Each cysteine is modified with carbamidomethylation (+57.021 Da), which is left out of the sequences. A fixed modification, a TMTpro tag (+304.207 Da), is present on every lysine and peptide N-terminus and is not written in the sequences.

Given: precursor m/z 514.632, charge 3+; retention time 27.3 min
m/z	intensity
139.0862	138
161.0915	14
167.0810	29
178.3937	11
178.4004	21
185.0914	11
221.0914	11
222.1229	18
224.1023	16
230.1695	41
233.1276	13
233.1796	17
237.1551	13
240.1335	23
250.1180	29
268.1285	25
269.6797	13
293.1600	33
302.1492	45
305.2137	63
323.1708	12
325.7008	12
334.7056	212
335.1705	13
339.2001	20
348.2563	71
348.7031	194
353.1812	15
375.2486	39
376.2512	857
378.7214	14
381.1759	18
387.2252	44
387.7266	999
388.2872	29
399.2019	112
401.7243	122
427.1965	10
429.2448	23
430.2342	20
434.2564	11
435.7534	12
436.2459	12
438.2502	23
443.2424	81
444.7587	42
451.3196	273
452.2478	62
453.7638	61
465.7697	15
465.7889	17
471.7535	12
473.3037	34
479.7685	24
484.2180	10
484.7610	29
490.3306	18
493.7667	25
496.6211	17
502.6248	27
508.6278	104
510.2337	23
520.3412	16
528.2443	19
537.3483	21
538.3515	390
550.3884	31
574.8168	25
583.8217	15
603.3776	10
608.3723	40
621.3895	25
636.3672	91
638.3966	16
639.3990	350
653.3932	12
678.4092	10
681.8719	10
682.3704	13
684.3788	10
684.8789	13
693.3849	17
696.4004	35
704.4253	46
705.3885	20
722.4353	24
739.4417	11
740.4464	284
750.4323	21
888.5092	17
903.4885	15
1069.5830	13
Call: APYS[Dehydrated]PTTSK
Est. probability: 0.85
Modified residues: dehydration on S4
Formula: C58[13C]14H114N12[15N]4O20
Intensity explained: 52%
Bond coverage: 8 of 8
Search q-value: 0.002
Species: Homo sapiens
Observed mass: 1540.874 Da
Identified fragments: 451.32 [y1], 538.35 [y2], 269.68 [y2(2+)], 639.40 [y3], 740.45 [y4], 453.76 [y6(2+)], 1069.58 [y7], 583.82 [y8(2+)], 376.25 [b1], 473.30 [b2], 636.37 [b3], 705.39 [b4], 903.49 [b6], 520.34 [y2-18], 621.39 [y3-18], 722.44 [y4-18], 888.51 [y6-18], 444.76 [y6-18(2+)], 574.82 [y8-18(2+)], 348.26 [a1], 608.37 [a3], 508.63 [precursor-18(3+)], 139.09 [int. S[Dehydrated]P-28], 167.08 [int. S[Dehydrated]P], 250.12 [int. S[Dehydrated]PT-18], 268.13 [int. S[Dehydrated]PT], 427.20 [int. PYS[Dehydrated]P], 528.24 [int. PYS[Dehydrated]PT], 305.21 [cleaved tag]

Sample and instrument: Species of origin: Homo sapiens. Sample details: extract: phosphopeptide enrichment (Fe-NTA). Digestion enzyme: trypsin. Tandem mass spectra were obtained on Orbitrap Fusion Lumos by means of HCD fragmentation.